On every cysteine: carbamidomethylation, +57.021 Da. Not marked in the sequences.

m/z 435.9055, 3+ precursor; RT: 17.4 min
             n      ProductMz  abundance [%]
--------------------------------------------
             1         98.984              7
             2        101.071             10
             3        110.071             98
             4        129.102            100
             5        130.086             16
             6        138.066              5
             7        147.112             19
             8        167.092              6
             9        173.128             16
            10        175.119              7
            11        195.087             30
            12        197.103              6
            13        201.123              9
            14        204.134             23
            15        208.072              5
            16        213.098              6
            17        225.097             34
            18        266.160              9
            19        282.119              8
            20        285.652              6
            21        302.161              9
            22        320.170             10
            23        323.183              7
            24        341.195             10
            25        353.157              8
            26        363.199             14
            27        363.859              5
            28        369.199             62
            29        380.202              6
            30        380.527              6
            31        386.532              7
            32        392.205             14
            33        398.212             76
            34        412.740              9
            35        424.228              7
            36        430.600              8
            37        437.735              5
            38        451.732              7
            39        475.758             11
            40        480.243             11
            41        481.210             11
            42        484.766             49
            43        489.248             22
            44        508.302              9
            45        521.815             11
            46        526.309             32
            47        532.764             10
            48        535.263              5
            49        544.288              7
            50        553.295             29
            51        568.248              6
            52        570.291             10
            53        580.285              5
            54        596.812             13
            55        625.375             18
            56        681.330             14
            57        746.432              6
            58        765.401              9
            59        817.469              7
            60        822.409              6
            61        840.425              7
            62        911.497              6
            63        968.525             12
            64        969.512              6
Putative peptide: LSHGSAQVKGHGK
P(correct): 99%
Other possibilities: none close
Mods: none
Theoretical neutral mass: 1304.6949 Da
Bonds covered: 11 of 12
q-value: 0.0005
Source protein: Hemoglobin subunit alpha (HBA1, P69905)
Protein's organism: Homo sapiens
Specificity: one end was not made by the enzyme
Order not shown by the fragments: A6-Q7
Interpreted peaks: 101.071 imm Q, 110.071 imm H, 129.102 y1-H2O, 130.086 y1-NH3, 147.112 y1, 167.092 internal HG-CO, 173.128 a2, 195.087 internal HG, 197.103 internal SH-CO, 201.123 b2, 204.134 y2, 225.097 internal SH, 282.119 internal SHG, 320.170 b3-H2O, 323.183 y3-H2O, 341.195 y3, 353.157 internal HGSA, 369.199 y11+++, 380.202 y4-H2O, 398.212 y4, 412.740 y8++, 475.758 y10-H2O++, 484.766 y10++, 526.309 y5, 535.263 b6-H2O, 544.288 y11-H2O++, 553.295 y11++, 596.812 y12++, 625.375 y6, 681.330 b7, 911.497 y9, 968.525 y10

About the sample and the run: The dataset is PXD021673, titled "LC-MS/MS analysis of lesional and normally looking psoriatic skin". Sample species: Homo sapiens. Conditions of this sample: material: healthy skin; clinical group: healthy volunteer. The enzyme used for digestion was trypsin. MS2 spectra: HCD, acquired on Q Exactive.